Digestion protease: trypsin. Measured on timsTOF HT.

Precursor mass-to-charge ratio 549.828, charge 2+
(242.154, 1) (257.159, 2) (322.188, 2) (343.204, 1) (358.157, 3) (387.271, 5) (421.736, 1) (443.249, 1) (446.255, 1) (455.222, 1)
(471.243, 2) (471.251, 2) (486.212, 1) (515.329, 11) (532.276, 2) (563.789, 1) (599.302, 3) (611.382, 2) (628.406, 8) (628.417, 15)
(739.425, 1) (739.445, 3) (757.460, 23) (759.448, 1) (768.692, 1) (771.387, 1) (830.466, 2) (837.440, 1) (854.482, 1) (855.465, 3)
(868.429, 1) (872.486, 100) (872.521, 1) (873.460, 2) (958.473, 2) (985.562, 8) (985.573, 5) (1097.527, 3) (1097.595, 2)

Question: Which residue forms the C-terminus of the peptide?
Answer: That is arginine (R).

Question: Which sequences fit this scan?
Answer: LIDELQLVR (confidence 0.99)

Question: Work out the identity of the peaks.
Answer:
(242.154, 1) [unknown] (257.159, 2) [y2-NH3] (322.188, 2) [unknown] (343.204, 1) [unknown] (358.157, 3) [unknown] (387.271, 5) [y3] (421.736, 1) [unknown] (443.249, 1) [a4] (446.255, 1) [unknown] (455.222, 1) [unknown]
(471.243, 2) [b4] (471.251, 2) [unknown] (486.212, 1) [unknown] (515.329, 11) [y4] (532.276, 2) [unknown] (563.789, 1) [unknown] (599.302, 3) [unknown] (611.382, 2) [y5-NH3] (628.406, 8) [unknown] (628.417, 15) [y5]
(739.425, 1) [unknown] (739.445, 3) [y6-H2O] (757.460, 23) [y6] (759.448, 1) [unknown] (768.692, 1) [unknown] (771.387, 1) [unknown] (830.466, 2) [unknown] (837.440, 1) [unknown] (854.482, 1) [y7-H2O] (855.465, 3) [y7-NH3]
(868.429, 1) [unknown] (872.486, 100) [y7] (872.521, 1) [unknown] (873.460, 2) [unknown] (958.473, 2) [unknown] (985.562, 8) [unknown] (985.573, 5) [y8] (1097.527, 3) [unknown] (1097.595, 2) [unknown]

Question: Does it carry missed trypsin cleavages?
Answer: No, none.

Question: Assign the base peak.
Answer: The peak at m/z 872.486 belongs to y7, i.e. the last 7 residues (DELQLVR), charge 1+.

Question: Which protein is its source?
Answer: Dipeptidyl-peptidase (D1631_02790, A0A3M7TD27), residues 699 to 707; number of other genes with the same peptide: 1.

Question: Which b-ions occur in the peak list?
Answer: b4.